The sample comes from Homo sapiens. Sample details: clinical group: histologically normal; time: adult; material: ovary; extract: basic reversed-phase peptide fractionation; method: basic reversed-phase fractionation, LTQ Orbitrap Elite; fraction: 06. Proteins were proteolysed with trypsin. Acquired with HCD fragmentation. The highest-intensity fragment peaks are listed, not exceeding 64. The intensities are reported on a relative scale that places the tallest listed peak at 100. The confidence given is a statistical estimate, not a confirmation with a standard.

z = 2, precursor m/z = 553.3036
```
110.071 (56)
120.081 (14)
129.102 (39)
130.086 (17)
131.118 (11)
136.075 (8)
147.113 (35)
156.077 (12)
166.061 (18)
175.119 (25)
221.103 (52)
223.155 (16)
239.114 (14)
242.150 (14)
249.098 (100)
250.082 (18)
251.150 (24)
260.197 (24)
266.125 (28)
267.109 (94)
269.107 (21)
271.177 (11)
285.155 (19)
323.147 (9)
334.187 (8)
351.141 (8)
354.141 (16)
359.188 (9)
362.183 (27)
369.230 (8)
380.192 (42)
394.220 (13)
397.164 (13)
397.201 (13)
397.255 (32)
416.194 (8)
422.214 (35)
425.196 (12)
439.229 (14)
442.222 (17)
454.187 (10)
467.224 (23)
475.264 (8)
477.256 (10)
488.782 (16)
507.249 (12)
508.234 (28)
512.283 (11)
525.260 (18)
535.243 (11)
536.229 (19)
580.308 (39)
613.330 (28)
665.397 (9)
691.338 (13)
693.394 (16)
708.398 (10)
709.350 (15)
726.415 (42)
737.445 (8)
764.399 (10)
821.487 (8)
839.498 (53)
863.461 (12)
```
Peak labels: {"y1": 147.11, "y2": 260.20, "y3": 397.26, "y4": 512.28, "y5": 613.33, "y6": 726.42, "y7": 839.50, "y8^2": 488.78, "b2": 267.11, "b3": 380.19, "b6": 709.35, "y1-H2O": 129.10, "y1-NH3": 130.09, "y6-H2O": 708.40, "y7-H2O": 821.49, "b2-H2O": 249.10, "b3-H2O": 362.18, "b4-H2O": 475.26, "b6-H2O": 691.34, "a2": 239.11, "int HL-CO": 223.16, "int HL": 251.15, "int TN[Deamidated]H": 354.14, "int LTN[Deamidated]H": 467.22, "imm H": 110.07}
Putative peptide: EHLLTN[Deamidated]HLK
Estimated confidence: 99%
Modifications: deamidation on N6; Precursor error: -0.1 ppm; Share of listed intensity explained: 55%; Bonds covered: 8 of 8; Protein: RNA-binding protein RO60 (RO60, P10155); Location: 256-264; Protein's organism: Homo sapiens; Neutral mass: 1104.593 Da; Order not shown by the fragments: none